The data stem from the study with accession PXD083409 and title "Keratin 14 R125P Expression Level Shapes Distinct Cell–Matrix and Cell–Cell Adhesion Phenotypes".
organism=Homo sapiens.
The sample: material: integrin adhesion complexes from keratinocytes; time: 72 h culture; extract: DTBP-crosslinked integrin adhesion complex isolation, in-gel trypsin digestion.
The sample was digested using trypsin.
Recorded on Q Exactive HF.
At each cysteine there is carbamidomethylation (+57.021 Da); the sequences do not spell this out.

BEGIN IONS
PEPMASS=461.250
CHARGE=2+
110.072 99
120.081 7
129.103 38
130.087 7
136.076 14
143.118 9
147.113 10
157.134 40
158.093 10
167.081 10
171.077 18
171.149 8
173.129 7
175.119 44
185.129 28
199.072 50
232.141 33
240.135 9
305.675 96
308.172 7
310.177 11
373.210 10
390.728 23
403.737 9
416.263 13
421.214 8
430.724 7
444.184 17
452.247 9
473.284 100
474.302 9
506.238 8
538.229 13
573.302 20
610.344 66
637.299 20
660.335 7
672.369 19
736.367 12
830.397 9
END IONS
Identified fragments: 473.284 = y4+, 110.072 = imm. H, 305.675 = y5++, 610.344 = y5+, 199.072 = b2+, 175.119 = y1+, 390.728 = y7++, 171.077 = a2+, 416.263 = y3+, 158.093 = y1-NH3+, 452.247 = p-H2O++, 506.238 = b5+, 308.172 = internal GLH
Candidate sequences:
1. (+26.02)-DGLHGIQR [0.85]
2. something else [0.15]
Theoretical neutral mass: 920.4828 Da
Matched intensity: 58%
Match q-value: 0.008
Protein match: Laminin subunit alpha-3 (LAMA3, Q16787)
Protein positions: 2271-2278
Order not shown by the fragments: I6-Q7